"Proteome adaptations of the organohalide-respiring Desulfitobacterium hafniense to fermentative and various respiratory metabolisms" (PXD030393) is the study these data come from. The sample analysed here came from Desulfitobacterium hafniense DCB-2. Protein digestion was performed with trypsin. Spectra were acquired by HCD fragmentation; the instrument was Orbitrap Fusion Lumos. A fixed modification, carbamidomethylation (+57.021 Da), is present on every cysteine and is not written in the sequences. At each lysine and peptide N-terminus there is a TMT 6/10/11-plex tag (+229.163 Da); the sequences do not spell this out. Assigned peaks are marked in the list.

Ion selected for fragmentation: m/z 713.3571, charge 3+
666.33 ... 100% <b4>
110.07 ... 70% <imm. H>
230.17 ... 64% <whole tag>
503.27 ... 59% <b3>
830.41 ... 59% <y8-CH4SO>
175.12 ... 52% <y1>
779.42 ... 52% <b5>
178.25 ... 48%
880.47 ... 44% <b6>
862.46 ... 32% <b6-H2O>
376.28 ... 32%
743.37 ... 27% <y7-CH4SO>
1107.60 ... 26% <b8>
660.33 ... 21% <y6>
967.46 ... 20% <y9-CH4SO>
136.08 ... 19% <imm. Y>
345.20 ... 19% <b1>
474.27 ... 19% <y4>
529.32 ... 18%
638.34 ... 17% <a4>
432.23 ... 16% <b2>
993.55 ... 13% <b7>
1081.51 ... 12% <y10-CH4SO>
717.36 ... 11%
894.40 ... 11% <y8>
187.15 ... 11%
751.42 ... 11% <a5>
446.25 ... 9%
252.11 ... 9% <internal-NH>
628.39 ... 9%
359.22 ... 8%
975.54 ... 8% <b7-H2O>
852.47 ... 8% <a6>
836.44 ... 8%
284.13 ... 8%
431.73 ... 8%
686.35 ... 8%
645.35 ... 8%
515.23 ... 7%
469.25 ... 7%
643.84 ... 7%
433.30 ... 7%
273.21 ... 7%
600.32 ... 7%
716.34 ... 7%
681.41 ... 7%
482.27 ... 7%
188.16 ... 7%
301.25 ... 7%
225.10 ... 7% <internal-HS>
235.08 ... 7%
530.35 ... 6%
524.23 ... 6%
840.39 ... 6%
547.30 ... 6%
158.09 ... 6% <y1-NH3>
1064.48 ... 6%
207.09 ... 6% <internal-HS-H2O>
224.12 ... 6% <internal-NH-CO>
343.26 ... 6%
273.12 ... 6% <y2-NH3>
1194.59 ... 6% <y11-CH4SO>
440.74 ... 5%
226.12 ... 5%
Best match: DSAYLTLNHSM(+15.99)GEALDR
Confidence: almost certain, 99%
Could also be: none close
PTMs: oxidation on M11 | Mass error: +8.5 ppm | Explained intensity: 72% | Bonds covered: 12 of 16 | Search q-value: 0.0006 | Protein's organism: Desulfitobacterium hafniense | Precursor neutral mass: 2137.049 Da | Residues whose order the peaks leave open: S10-M11, G12-E13, A14-D16